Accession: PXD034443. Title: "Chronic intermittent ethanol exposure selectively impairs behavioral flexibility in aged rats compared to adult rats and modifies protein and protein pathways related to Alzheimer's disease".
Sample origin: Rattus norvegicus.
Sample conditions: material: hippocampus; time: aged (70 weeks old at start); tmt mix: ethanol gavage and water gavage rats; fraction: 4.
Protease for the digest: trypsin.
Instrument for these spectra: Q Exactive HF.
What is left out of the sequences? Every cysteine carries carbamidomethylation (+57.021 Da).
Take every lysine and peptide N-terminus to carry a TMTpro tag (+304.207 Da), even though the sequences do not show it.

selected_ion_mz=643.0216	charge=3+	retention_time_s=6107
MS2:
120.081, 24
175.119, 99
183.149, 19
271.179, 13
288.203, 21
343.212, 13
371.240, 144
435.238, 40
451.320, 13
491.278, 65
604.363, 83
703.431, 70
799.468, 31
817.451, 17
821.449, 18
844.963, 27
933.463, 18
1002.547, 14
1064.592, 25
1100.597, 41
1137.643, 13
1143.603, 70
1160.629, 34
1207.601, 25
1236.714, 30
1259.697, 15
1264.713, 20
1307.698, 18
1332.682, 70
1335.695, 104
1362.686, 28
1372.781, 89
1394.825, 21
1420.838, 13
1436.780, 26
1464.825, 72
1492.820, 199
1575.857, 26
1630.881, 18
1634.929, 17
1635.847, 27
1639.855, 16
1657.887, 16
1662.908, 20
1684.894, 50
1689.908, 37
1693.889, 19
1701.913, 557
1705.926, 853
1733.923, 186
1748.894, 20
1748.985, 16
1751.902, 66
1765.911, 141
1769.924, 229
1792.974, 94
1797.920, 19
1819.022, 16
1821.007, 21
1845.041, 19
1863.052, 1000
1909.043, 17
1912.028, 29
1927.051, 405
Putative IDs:
* GELVPLETVLDM(ox)LR with a sodium ion in place of a proton (+21.982 Da) (unlocalised) (low)
Measured neutral mass: 1926.043 Da
Assigned peaks: 175.12: y1, 271.18: y2-NH3, 288.20: y2, 371.24: y3-CH4SO, 435.24: y3, 491.28: b2, 604.36: b3, 703.43: b4, 799.47: y7-CH4SO, 1064.59: b7, 1160.63: y10-CH4SO, 1207.60: y10-NH3, 1236.71: a9, 1259.70: y11-CH4SO, 1264.71: b9, 1372.78: y12-CH4SO, 1436.78: y12, 1464.83: a11, 1492.82: b11, 1575.86: b12-CH4SO, 1639.86: b12, 1927.05: precursor